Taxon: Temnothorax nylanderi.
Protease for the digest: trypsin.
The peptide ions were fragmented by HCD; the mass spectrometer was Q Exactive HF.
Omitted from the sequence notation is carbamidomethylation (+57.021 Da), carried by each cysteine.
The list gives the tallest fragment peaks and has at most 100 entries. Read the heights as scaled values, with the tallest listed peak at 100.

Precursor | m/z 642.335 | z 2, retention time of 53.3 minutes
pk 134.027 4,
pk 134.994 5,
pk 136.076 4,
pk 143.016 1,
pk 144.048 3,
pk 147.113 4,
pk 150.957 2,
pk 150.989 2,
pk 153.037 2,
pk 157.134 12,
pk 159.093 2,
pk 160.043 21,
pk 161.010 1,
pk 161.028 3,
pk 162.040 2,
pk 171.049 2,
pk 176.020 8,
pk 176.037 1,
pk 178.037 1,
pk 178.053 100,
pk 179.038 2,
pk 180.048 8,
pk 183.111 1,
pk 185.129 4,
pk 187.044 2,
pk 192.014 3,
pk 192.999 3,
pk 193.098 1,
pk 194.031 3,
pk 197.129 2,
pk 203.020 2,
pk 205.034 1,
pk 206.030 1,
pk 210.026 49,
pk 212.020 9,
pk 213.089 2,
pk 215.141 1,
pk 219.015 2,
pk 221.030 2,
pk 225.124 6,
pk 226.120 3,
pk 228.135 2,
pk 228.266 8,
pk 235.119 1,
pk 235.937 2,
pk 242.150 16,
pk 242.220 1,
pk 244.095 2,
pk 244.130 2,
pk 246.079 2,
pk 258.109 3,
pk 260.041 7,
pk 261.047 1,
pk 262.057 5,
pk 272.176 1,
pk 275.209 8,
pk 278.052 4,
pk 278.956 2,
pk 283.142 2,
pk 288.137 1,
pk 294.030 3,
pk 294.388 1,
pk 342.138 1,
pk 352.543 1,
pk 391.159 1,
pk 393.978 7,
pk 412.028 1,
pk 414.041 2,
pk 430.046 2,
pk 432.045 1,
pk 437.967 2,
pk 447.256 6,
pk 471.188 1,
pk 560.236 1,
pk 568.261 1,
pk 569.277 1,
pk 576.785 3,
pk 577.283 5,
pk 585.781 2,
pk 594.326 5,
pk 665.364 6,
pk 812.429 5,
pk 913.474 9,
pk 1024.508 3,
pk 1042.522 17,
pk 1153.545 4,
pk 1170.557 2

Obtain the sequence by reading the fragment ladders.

With a charge of 2+, the precursor at m/z 642.335 amounts to 1282.655 Da as a neutral molecule.

y series, read from the C-terminus, starting from water plus a proton (19.018):
y1 147.113: +128.095 = K
y2 275.209: +128.096 = K
y4 447.256: +172.047 = a gap that could be D + G
y5 594.326: +147.070 = F
y6 665.364: +71.038 = A
y7 812.429: +147.065 = F
y8 913.474: +101.045 = T
y9 1042.522: +129.048 = E
Difference between MH+ and the last y ion: 241.14 = a gap that could be L/I + Q

Sequence with mass gaps: <241.14>ETFAF<172.047>KK.

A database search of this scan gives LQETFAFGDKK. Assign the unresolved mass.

LQ accounts for the 241.14 gap (calc. 241.143).
GD accounts for the 172.047 gap (calc. 172.048).
Calculated mass 1282.656 Da; observed 1282.655 Da.

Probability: 99%
Explained peaks: 1042.522 -> y_9, 242.150 -> b_2, 913.474 -> y_8, 275.209 -> y_2, 665.364 -> y_6, 447.256 -> y_4, 225.124 -> b_2-NH3, 577.283 -> y_10-NH3^2, 812.429 -> y_7, 594.326 -> y_5, 147.113 -> y_1, 1153.545 -> y_10-NH3, 1024.508 -> y_9-H2O, 576.785 -> y_10-H2O^2, 569.277 -> b_10^2, 391.159 -> internal AFGD